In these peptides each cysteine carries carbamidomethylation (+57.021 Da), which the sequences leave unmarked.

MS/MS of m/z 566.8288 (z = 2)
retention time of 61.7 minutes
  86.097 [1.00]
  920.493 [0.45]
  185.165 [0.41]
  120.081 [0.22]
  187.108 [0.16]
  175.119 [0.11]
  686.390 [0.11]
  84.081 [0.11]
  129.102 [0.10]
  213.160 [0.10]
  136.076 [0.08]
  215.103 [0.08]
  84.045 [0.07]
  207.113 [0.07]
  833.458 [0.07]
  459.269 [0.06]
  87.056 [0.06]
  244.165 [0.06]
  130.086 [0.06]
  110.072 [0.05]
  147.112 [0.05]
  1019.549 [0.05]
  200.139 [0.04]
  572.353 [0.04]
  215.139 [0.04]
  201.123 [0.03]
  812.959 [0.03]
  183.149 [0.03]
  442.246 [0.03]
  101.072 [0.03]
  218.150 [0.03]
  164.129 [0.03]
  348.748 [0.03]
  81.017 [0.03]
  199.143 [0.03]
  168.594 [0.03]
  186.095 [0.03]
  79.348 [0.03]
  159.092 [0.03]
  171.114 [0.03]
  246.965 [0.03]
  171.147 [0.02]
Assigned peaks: {"86.097": "imm(L/I)", "87.056": "imm(N)", "120.081": "imm(F)", "171.114": "int(GL)", "175.119": "y1+", "185.165": "a2+", "187.108": "int(VS)", "213.160": "b2+", "442.246": "y4-NH3+", "459.269": "y4+", "572.353": "y5+", "686.390": "y6+", "833.458": "y7+", "920.493": "y8+", "1019.549": "y9+"}
Peptide: IVSFNINGLR [very strong]
Elemental formula: C51H85N15O14 | Monoisotopic mass: 1131.6400 Da | Precursor mass error: +2.7 ppm | Measured neutral mass: 1131.643 Da

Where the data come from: The protease used was trypsin. How were the spectra acquired? On Q Exactive, using HCD.